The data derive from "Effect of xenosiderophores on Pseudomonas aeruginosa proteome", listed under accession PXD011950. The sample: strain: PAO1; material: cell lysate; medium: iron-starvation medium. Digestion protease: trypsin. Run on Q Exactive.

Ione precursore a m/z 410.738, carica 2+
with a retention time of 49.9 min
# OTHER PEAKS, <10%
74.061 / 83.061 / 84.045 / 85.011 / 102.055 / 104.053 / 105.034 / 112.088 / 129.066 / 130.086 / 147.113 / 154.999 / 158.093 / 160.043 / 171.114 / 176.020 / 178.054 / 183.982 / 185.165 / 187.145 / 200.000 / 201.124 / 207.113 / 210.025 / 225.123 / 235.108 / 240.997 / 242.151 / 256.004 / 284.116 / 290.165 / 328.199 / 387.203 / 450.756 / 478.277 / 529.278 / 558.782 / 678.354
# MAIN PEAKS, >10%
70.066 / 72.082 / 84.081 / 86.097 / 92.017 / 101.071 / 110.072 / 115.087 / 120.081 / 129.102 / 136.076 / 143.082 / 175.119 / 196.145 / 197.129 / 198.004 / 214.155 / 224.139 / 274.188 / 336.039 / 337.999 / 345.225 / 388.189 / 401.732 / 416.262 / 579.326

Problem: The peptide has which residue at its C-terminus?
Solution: R (arginine).

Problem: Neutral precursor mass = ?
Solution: The value is 819.461 Da, the product of (m/z − 1.00728) and 2.

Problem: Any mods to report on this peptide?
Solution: None to report.

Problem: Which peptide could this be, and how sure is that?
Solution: QLYAAVR (prob. 99%)

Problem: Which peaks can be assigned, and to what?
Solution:
175.119,y1
274.188,y2
345.225,y3
416.262,y4
579.326,y5
290.165,y5²⁺
242.151,b2
158.093,y1-NH3
328.199,y3-NH3
224.139,b2-H2O
225.123,b2-NH3
387.203,b3-H2O
388.189,b3-NH3
529.278,b5-H2O
101.071,a1
214.155,a2
401.732,parent-H2O²⁺
115.087,internal AA-CO
143.082,internal AA
171.114,internal AV
207.113,internal YA-CO
235.108,internal YA
72.082,imm(V)
84.045,imm(Q-NH3)
86.097,imm(L/I)
112.088,imm(R-NH3)
136.076,imm(Y)

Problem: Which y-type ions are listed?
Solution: y1, y2, y3, y4 and y5.